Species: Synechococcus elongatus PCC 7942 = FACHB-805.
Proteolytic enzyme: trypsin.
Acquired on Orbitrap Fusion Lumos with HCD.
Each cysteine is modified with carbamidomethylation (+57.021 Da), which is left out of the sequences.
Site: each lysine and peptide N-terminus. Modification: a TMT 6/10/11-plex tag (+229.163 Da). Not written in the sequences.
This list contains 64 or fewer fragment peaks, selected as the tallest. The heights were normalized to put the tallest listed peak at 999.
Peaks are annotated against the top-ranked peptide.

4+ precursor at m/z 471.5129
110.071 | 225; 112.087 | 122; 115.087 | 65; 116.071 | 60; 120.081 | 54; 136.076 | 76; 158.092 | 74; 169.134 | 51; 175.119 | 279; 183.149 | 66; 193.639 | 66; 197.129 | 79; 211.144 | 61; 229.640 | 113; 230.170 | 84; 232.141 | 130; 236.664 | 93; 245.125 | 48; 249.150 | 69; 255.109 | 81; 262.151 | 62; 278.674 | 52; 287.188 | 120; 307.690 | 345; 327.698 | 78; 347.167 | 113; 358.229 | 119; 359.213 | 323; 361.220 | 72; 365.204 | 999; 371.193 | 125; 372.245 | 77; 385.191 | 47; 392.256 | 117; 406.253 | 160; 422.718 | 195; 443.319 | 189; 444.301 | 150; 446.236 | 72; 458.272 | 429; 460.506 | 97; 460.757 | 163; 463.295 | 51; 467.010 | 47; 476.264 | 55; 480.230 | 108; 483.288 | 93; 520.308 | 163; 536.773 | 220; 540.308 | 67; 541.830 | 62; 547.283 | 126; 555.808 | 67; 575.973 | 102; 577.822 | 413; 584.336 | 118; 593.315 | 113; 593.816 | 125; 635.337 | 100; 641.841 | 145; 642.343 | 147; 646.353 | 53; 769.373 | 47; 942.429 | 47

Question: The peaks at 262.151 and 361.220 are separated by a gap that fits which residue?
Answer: Gap of 99.069 observed, consistent with residue mass 99.068 for valine (V).

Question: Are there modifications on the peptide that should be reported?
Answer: None.

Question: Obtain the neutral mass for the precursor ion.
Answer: 1882.022 Da, found by subtracting 1.00728 from the m/z and multiplying the difference by 4.

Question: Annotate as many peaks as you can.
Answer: [(175.12, "y1+ +R"), (262.15, "y2+ +S"), (361.22, "y3+ +V"), (458.27, "y4+ +P"), (229.64, "y4++"), (307.69, "y5++ +R"), (365.20, "y6++ +D"), (422.72, "y7++ +D"), (480.23, "y8++ +D"), (536.77, "y9++ +I"), (593.32, "y10++ +L"), (641.84, "y11++ +P"), (193.64, "b1++ +R"), (406.25, "b5++"), (520.31, "b7++ +ID"), (577.82, "b8++ +D"), (635.34, "b9++ +D"), (158.09, "y1-NH3+"), (245.13, "y2-NH3+"), (942.43, "y8-NH3+"), (483.29, "b2-NH3+"), (584.34, "b3-NH3+"), (467.01, "parent-H2O++++"), (169.13, "int. PV-CO"), (183.15, "int. PL-CO"), (197.13, "int. PV"), (211.14, "int. PL"), (112.09, "imm R-NH3"), (230.17, "tag ion"), (593.82, "y10++ M+1"), (642.34, "y11++ M+1")]

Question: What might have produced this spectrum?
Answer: RNTPLIDDDRPVSR 99%

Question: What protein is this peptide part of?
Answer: Ycf66-like protein (Synpcc7942_2015, Q31LM4), residues 94 to 107 (not unique: other genes encoding it, 1).

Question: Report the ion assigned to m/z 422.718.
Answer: The ion observed at m/z 422.718 is y7++. It represents the last 7 residues (DDRPVSR), charge 2+.